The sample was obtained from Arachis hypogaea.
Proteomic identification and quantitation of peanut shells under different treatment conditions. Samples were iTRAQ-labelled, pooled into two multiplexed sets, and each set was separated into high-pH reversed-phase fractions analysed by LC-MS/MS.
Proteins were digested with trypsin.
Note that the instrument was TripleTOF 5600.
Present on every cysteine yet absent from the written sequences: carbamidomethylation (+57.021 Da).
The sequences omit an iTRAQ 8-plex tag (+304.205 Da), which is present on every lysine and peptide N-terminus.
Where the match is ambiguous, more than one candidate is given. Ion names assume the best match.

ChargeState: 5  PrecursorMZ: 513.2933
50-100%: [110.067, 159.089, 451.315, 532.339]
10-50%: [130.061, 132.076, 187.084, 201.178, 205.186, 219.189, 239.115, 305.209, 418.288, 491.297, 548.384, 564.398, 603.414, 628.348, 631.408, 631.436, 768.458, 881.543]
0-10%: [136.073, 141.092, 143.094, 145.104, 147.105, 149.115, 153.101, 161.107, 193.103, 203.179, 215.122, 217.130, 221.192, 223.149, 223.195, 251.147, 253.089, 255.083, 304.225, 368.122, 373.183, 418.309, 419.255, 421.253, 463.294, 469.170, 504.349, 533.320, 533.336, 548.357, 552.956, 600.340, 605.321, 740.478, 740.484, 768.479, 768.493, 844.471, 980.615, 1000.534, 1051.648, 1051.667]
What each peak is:
ion	m/z
y1 +K	451.315
y2 +L	564.398
b1 +L	418.288
b2 +N	532.339
b3 +V	631.408
b4 +H	768.458
b5 +L	881.543
b6 +V	980.615
b7 +A	1051.648
b12+++	552.956
a2	504.349
a3	603.414
internal HLVA	421.253
immonium W	159.089
intact tag	305.209
Peptide candidates:
#1 LNVHLVAHTHDDVGWLK | 99%
Theoretical neutral mass: 2561.4328 Da; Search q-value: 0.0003